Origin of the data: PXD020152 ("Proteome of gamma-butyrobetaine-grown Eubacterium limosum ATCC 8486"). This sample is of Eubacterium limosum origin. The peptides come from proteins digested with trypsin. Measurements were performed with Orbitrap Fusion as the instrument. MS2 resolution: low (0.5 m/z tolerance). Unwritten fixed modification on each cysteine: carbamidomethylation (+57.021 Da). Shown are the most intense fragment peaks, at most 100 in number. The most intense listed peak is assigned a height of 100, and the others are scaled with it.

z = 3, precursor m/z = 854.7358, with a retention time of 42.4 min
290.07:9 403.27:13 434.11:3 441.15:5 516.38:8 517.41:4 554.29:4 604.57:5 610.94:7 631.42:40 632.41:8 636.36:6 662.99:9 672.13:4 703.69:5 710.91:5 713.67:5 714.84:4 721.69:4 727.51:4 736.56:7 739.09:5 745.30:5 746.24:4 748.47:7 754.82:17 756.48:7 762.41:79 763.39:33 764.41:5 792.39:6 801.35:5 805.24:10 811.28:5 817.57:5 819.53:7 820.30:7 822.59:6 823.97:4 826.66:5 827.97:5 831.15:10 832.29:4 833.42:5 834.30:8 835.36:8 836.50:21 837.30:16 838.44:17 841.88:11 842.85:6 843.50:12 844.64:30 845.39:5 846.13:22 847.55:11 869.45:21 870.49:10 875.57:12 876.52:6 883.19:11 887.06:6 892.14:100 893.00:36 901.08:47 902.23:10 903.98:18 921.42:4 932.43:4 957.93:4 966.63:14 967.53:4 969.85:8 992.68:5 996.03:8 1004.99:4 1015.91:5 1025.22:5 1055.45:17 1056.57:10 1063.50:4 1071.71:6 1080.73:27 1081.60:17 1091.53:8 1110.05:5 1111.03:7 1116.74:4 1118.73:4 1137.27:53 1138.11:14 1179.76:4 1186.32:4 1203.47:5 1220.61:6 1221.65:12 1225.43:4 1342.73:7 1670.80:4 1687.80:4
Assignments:
- y2, 290.07
- y3, 403.27
- b3, 441.15
- y4, 516.38
- b4, 554.29
- y10++, 610.94
- y5, 631.42
- y5 isotope, 632.41
- b12-H2O++, 662.99
- y12++, 710.91
- b13++, 736.56
- y13++, 754.82
- b6, 756.48
- y6, 762.41
- y6 isotope, 763.39
- b15-H2O++, 835.36
- y15-H2O++, 838.44
- b15++, 844.64
- y15++, 847.55
- b7, 869.45
- b7 isotope, 870.49
- y7, 875.57
- y7 isotope, 876.52
- b16-H2O++, 892.14
- b16++, 901.08
- y16++, 903.98
- b17++, 966.63
- y18++, 1004.99
- b9, 1055.45
- b9 isotope, 1056.57
- b19++, 1080.73
- y9, 1091.53
- y20++, 1118.73
- b20++, 1137.27
- y10, 1220.61
- b12, 1342.73
- b15, 1687.80
Call: YYNLSDIGESTVEDTIMDIIDR
Certainty: almost certain, 99%
Next best: nothing close
PTMs: none; Chemical formula: C110H172N26O42S; Precursor error: +0.5 ppm; Explained intensity: 60%; Cleavages seen: 15 of 21; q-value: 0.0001; Source protein: Putative competence-damage inducible protein (cinA, A0AAC9W4G7); Location: 180-201; Precursor neutral mass: 2561.186 Da; Order not shown by the fragments: S5-D6, G8-E9, T11-V12, D14-T15, D21-R22